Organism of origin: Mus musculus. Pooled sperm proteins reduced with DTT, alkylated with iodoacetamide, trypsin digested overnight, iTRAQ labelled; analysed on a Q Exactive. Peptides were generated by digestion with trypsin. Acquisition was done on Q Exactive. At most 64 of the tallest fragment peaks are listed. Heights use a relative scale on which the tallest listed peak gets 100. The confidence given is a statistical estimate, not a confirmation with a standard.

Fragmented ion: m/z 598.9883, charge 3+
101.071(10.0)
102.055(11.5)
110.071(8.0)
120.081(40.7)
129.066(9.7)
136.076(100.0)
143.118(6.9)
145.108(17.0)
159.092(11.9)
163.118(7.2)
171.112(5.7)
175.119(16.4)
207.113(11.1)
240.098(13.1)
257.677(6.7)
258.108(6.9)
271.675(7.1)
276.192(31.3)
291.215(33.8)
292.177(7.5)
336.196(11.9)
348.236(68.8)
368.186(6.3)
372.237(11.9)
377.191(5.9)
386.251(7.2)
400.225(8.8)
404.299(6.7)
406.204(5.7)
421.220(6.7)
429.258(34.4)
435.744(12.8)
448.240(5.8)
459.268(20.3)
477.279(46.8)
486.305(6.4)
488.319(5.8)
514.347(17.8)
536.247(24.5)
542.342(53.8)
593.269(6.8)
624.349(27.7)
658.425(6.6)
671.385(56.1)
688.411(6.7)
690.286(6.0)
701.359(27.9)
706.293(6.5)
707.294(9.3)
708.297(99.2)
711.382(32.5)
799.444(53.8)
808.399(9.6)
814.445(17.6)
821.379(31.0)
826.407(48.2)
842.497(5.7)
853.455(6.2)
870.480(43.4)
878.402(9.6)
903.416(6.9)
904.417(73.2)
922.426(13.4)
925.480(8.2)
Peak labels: 291.215: y1, 348.236: y2, 477.279: y3, 624.349: y4, 711.382: y5, 826.407: y6, 925.480: y7, 372.237: b2, 429.258: b3, 542.342: b4, 671.385: b5, 799.444: b6, 870.480: b7, 459.268: y3-H2O, 808.399: y6-H2O, 853.455: b7-NH3, 514.347: a4, 143.118: internal-GL-CO, 171.112: internal-GL, 240.098: internal-EQ-H2O, 258.108: internal-EQ, 101.071: imm(Q), 102.055: imm(E), 120.081: imm(F), 145.108: tag ion
Match: [+144.1021]-VQGLEQAVDSFEGK[+144.1021] (confidence 0.99)
Chemical formula: C73[13C]6H127N19[15N]2O26; Monoisotopic mass: 1793.9403 Da; Cleavages seen: 12 of 13; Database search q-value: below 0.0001; Protein's organism: Mus musculus; Neutral mass: 1793.943 Da